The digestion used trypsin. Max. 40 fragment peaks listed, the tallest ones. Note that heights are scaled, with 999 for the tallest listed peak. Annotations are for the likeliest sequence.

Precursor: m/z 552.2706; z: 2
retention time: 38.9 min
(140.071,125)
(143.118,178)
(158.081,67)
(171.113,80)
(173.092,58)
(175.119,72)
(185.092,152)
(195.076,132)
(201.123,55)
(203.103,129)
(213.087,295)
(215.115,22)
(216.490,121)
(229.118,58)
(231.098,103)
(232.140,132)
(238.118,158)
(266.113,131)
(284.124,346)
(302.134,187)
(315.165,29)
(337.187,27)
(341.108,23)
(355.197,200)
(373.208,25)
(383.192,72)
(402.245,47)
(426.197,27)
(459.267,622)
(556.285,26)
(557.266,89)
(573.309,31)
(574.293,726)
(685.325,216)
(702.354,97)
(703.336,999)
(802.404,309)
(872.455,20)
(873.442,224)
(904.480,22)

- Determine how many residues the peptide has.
  Residues: 11.

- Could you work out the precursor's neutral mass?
  The expression (m/z − 1.00728) × 2 evaluates to 1102.527 Da.

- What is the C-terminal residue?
  R = arginine.

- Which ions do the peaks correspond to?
  int(AV-CO) 143.118; int(AV) 171.113; int(TA) 173.092; y1 175.119; int(VE-CO) 201.123; a2 203.103; b2-H2O 213.087; y2-NH3 215.115; int(VE) 229.118; b2 231.098; y2 232.140; b3-H2O 284.124; b3 302.134; b4-H2O 383.192; y4 402.245; y5 459.267; y6-NH3 557.266; y6 574.293; y7-H2O 685.325; y7 703.336; y8 802.404; y9 873.442

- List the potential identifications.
  1. ETAVEN[+0.9840]GGIGR (prob. 0.99)

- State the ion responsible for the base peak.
  At m/z 703.336: y7, corresponding to the last 7 residues (ENGGIGR), charge 1+.

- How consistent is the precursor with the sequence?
  Error in ppm: +1.1 (calculated m/z 552.2700).

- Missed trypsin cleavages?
  No.

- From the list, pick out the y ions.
  y1, y2, y4, y5, y6, y7, y8 and y9.